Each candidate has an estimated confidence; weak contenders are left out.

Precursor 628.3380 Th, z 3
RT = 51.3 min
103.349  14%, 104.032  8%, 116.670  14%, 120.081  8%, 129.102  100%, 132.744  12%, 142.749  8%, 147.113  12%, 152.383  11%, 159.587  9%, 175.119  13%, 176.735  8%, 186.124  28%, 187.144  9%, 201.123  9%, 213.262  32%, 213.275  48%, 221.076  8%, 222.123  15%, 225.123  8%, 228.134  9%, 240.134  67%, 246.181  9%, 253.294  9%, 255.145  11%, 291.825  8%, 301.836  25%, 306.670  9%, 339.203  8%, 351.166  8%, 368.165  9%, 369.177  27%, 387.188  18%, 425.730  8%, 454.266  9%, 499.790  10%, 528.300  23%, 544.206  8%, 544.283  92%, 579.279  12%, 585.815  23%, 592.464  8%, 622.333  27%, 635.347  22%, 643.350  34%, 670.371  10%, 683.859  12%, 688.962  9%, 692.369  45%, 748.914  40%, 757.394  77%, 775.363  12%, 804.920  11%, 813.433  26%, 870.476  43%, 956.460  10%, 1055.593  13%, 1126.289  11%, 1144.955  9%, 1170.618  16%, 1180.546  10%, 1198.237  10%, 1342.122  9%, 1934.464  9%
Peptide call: EKELNVGDKLNVGTNPR
Posterior probability: 95%
Other possibilities: EKELNVDGKLNVGTNPR - 5%
Modifications: none
Molecular formula: C79H135N25O28
Matched intensity: 51%
Bond coverage: 11 of 16
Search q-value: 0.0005
Observed mass: 1881.992 Da
What each peak is for the first candidate:
103.349  14% = ?, 104.032  8% = ?, 116.670  14% = ?, 120.081  8% = ?, 129.102  100% = ?, 132.744  12% = ?, 142.749  8% = ?, 147.113  12% = ?, 152.383  11% = ?, 159.587  9% = ?, 175.119  13% = y1, 176.735  8% = ?, 186.124  28% = ?, 187.144  9% = ?, 201.123  9% = ?, 213.262  32% = ?, 213.275  48% = ?, 221.076  8% = ?, 222.123  15% = ?, 225.123  8% = ?, 228.134  9% = int(LN), 240.134  67% = b2-H2O, 246.181  9% = ?, 253.294  9% = ?, 255.145  11% = y2-NH3, 291.825  8% = ?, 301.836  25% = ?, 306.670  9% = ?, 339.203  8% = ?, 351.166  8% = ?, 368.165  9% = ?, 369.177  27% = b3-H2O, 387.188  18% = b3, 425.730  8% = ?, 454.266  9% = ?, 499.790  10% = y9++, 528.300  23% = ?, 544.206  8% = ?, 544.283  92% = y5, 579.279  12% = ?, 585.815  23% = y11++, 592.464  8% = ?, 622.333  27% = p-H2O+++, 635.347  22% = y12++, 643.350  34% = y6, 670.371  10% = b12++, 683.859  12% = y13-NH3++, 688.962  9% = ?, 692.369  45% = y13++, 748.914  40% = y14++, 757.394  77% = y7, 775.363  12% = ?, 804.920  11% = y15-NH3++, 813.433  26% = y15++, 870.476  43% = y8, 956.460  10% = ?, 1055.593  13% = ?, 1126.289  11% = ?, 1144.955  9% = ?, 1170.618  16% = y11, 1180.546  10% = ?, 1198.237  10% = ?, 1342.122  9% = ?, 1934.464  9% = ?

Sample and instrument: Species of origin: Stylophora pistillata. Sample conditions: material: skeleton (cleaned skeletal powder); treatment: BS3 cross-linking; extract: EDTA-soluble skeletal organic matrix. Protein digestion was performed with trypsin. Data were collected on Q Exactive HF.